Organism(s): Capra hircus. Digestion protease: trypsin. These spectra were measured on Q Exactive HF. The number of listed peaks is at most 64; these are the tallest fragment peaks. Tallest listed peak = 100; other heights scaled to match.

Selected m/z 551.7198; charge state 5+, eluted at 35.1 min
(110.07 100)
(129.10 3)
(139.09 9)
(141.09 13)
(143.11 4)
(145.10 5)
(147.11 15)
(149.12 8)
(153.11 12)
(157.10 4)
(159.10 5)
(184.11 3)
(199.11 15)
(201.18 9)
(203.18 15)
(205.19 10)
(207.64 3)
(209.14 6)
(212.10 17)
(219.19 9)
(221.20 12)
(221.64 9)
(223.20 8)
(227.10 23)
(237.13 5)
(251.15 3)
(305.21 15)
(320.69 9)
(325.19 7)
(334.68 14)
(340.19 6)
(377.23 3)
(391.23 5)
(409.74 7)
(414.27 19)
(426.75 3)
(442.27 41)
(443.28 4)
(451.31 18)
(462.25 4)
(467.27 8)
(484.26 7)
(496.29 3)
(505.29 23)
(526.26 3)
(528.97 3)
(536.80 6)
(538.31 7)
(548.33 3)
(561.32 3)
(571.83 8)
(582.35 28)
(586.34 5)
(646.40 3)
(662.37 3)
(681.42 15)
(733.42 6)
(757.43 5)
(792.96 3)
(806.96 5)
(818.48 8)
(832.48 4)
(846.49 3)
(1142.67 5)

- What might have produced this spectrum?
  [iTRAQ8plex]-HPELADK[iTRAQ8plex]NVPNLHVMK[iTRAQ8plex] [99%]

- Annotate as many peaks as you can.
  110.07 [imm(H)]; 184.11 [int PN-CO]; 199.11 [int PE-CO]; 209.14 [int HV-CO]; 212.10 [int PN]; 221.64 [b(1)++]; 227.10 [int PE]; 237.13 [int HV]; 251.15 [int LH]; 305.21 [intact tag]; 325.19 [int PNL]; 334.68 [b(3)++]; 340.19 [int PEL]; 391.23 [b(4)++]; 409.74 [y(4)++]; 414.27 [a(1)]; 426.75 [b(5)++]; 442.27 [b(1)]; 451.31 [y(1)]; 467.27 [b(7)+++]; 484.26 [b(6)++]; 505.29 [b(8)+++]; 538.31 [b(9)+++]; 548.33 [int DK[iTRAQ8plex]]; 571.83 [y(7)++]; 582.35 [y(2)]; 662.37 [int DK[iTRAQ8plex]N]; 681.42 [y(3)]; 757.43 [b(8)++]; 806.96 [b(9)++]; 818.48 [y(4)]; 846.49 [b(10)-H2O++]; 1142.67 [y(7)]

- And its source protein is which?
  Small ribosomal subunit protein eS10 (LOC102184559, A0A452DW62), residues 32 to 47; the same sequence is also encoded elsewhere (other genes: 1).

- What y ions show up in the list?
  y1, y2, y3, y4 and y7.

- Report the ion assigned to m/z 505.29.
  You are looking at b(8)+++ at m/z 505.29, which corresponds to the first 8 residues (HPELADKN), charge 3+.